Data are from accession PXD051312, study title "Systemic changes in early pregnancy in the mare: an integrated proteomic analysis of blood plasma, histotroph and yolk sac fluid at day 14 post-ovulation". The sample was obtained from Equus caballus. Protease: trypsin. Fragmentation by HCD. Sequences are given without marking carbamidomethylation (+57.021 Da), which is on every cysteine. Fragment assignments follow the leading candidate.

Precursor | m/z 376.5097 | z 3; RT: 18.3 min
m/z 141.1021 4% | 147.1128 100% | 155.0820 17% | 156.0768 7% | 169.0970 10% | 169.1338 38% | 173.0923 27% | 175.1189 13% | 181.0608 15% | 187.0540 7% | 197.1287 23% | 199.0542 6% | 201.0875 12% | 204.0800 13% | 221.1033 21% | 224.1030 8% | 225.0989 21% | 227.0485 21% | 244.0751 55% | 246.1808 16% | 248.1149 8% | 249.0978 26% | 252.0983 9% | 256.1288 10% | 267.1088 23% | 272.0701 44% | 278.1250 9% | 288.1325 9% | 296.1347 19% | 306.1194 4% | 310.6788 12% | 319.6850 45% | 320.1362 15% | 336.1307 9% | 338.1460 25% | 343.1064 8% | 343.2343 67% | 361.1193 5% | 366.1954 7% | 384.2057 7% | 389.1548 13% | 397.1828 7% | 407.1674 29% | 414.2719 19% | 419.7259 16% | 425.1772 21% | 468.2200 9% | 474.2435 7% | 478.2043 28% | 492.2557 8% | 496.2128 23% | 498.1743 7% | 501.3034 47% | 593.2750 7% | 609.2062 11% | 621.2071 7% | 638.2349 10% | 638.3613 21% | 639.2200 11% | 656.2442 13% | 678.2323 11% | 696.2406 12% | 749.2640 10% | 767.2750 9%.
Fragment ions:
m/z 147.11: y1
m/z 343.23: y3
m/z 501.30: y5
m/z 319.69: y6²⁺
m/z 272.07: b2-H2O
m/z 338.15: int. AEH
m/z 638.36: y6
m/z 425.18: int. AEHS
m/z 296.13: int. HSA
m/z 414.27: y4
m/z 419.73: y8²⁺
m/z 246.18: y2
m/z 320.14: int. AEH-H2O
m/z 310.68: y6-H2O²⁺
m/z 696.24: b6-H2O
m/z 609.21: b5-H2O
m/z 256.13: int. SAP
m/z 767.28: b7-H2O
m/z 278.13: int. HSA-H2O
m/z 343.11: b3-H2O
m/z 384.21: y7²⁺
m/z 498.17: int. CAEH
m/z 361.12: b3
Candidates:
1. ECAEHSAPVK, confident
Monoisotopic mass: 1126.5077 Da
Error: -0.4 ppm
Bond coverage: 8 of 9
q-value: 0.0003
Residues the ladder does not order: E1-C2